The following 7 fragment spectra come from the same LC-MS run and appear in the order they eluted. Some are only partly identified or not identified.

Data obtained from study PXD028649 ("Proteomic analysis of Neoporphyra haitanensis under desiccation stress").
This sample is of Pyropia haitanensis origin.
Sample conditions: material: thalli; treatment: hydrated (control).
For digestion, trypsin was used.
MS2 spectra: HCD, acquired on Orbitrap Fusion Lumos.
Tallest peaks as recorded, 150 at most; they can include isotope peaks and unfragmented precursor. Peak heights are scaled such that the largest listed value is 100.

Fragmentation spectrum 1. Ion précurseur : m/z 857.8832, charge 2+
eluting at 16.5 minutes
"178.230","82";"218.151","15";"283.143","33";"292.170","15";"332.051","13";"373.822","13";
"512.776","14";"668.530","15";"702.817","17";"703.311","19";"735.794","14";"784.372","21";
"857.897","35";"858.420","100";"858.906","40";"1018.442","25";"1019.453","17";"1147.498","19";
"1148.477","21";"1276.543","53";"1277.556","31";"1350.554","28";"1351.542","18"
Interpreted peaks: {"218.15": "y2", "1018.44": "y9", "1147.50": "y10", "1276.54": "y11", "702.82": "y12^2+", "1350.55": "b11", "283.14": "a2", "1019.45": "y9 M+1", "1277.56": "y11 M+1"}
Possible identities:
  FYKEETANDTEFAK with a sodium ion in place of a proton (+21.982 Da); the site is not settled (toss-up)

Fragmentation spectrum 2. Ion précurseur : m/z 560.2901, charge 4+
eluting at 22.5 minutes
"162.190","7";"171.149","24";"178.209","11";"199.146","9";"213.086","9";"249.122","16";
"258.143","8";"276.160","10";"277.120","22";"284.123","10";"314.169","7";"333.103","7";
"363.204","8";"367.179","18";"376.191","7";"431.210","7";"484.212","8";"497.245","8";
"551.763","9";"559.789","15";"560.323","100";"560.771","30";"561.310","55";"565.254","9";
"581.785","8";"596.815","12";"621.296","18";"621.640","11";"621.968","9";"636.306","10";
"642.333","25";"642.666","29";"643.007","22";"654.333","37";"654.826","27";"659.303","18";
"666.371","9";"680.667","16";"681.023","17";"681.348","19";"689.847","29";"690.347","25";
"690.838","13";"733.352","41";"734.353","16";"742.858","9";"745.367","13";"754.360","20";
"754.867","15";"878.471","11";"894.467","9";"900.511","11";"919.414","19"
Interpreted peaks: {"363.20": "y3", "565.25": "y5", "636.31": "y6", "733.35": "y7", "367.18": "y7^2+", "919.41": "y9", "642.33": "y18^3+", "680.67": "y19^3+", "199.15": "b2", "314.17": "b3", "171.15": "a2", "284.12": "internal GEP", "642.67": "y18^3+ M+1", "734.35": "y7 M+1"}
Possible identities:
  VVDPLARPIDDKGEPASN(deam)STR (very likely)
Elemental formula: C94H156N28O35; Precursor mass error: +1.1 ppm; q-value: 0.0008

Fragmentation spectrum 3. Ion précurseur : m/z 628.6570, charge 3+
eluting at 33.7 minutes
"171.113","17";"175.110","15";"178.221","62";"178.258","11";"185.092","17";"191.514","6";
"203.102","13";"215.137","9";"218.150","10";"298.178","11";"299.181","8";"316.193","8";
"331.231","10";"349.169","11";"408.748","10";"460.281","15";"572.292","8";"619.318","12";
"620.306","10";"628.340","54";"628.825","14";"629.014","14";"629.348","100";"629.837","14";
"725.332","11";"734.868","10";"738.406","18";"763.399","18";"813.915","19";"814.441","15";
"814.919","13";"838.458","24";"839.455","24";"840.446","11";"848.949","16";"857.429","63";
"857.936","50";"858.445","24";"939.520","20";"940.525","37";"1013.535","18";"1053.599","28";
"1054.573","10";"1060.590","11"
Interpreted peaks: {"218.15": "y2", "331.23": "y3", "460.28": "y4", "838.46": "y7", "734.87": "y13^2+", "763.40": "y14^2+", "813.92": "y15^2+", "857.43": "y16^2+", "171.11": "b2", "839.46": "y7 M+1", "857.94": "y16^2+ M+1", "858.45": "y16^2+ M+2"}
Possible identities:
  GLSTGSSLVEDDKIELAK plus a sodium ion in place of a proton (+21.982 Da), site not determined (toss-up)

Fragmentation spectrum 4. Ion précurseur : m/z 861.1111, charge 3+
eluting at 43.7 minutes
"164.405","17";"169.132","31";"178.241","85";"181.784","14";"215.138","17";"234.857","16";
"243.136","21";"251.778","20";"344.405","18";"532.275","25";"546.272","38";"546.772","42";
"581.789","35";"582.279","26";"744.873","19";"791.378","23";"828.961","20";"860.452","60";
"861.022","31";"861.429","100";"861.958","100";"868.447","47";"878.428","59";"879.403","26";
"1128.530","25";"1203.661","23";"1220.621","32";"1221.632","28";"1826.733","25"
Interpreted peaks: {"878.43": "y8", "1220.62": "y12", "243.14": "b2", "546.27": "b10^2+", "581.79": "b11^2+", "215.14": "a2", "546.77": "b10^2+ M+1", "1221.63": "y12 M+1"}
Possible identities:
  ELVAFHEAGHAVVGALTPGYDEVAK selected as M+1 (very likely)
Elemental formula: C117H178N30O36; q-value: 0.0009

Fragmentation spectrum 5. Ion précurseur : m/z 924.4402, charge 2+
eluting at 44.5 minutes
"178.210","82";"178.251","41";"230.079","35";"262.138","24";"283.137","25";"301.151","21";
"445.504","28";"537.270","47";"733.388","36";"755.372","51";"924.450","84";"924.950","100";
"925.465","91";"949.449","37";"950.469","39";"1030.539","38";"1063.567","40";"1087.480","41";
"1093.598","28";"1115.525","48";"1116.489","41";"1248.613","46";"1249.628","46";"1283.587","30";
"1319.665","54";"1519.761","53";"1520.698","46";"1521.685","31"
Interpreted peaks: no assignments
Possible identities: unassigned

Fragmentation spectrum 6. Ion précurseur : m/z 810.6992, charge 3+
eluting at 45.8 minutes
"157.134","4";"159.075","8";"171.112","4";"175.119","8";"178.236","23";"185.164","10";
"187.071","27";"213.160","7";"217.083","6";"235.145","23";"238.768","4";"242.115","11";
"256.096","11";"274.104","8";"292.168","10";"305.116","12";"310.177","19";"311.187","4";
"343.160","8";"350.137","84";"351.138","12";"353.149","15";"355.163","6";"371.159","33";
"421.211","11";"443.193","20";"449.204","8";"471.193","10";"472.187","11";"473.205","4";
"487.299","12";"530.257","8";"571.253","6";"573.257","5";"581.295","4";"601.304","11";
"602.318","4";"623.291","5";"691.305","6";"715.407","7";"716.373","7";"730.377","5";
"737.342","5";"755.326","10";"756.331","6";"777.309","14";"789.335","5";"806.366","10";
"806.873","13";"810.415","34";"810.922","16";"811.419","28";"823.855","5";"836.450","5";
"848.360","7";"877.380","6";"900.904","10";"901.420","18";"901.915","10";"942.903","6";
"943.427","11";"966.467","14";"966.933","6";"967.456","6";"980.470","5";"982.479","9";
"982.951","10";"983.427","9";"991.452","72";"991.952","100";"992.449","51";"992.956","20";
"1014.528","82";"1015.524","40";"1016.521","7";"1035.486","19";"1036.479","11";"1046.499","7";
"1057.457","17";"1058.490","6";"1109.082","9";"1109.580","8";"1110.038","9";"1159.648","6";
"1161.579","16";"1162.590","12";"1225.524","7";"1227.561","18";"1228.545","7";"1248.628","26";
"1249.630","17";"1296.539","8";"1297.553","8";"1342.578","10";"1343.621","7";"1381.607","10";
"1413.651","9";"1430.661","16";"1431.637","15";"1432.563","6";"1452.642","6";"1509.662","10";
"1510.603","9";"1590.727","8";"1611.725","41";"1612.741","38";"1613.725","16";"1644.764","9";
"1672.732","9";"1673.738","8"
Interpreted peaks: {"310.18": "y2", "530.26": "y4", "601.30": "y5", "1057.46": "y9", "1227.56": "y11", "1342.58": "y12", "1413.65": "y13", "1611.73": "y15", "806.37": "y15^2+", "942.90": "y18^2+", "991.45": "y19^2+", "187.07": "b2", "350.14": "b3", "449.20": "b4", "1430.66": "b15", "983.43": "y8-NH3", "159.08": "a2", "242.12": "internal PGS", "274.10": "internal GSE", "343.16": "internal DAVG", "351.14": "b3 M+1", "806.87": "y15^2+ M+1", "991.95": "y19^2+ M+1", "992.45": "y19^2+ M+2", "992.96": "y19^2+ M+3", "1612.74": "y15 M+1"}
Possible identities:
  GEYVPGSEPTADAVGTFEAGYKY with a sodium ion in place of a proton (+21.982 Da) (unlocalised) (very likely)

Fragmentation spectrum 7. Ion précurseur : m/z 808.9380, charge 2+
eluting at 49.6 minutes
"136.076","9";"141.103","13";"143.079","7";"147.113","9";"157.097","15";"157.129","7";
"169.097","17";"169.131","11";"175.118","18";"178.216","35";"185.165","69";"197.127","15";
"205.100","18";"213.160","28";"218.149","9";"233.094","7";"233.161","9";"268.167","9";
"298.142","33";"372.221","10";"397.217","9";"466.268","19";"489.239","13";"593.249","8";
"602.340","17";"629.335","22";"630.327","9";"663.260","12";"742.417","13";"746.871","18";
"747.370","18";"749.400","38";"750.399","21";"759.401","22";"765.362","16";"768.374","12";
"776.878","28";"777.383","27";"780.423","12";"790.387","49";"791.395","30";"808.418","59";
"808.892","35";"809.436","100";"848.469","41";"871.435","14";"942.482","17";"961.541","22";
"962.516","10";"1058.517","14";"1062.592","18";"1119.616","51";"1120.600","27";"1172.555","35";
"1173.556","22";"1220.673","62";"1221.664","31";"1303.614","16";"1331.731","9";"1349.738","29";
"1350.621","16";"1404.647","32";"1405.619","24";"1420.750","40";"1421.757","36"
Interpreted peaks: no assignments
Possible identities: unknown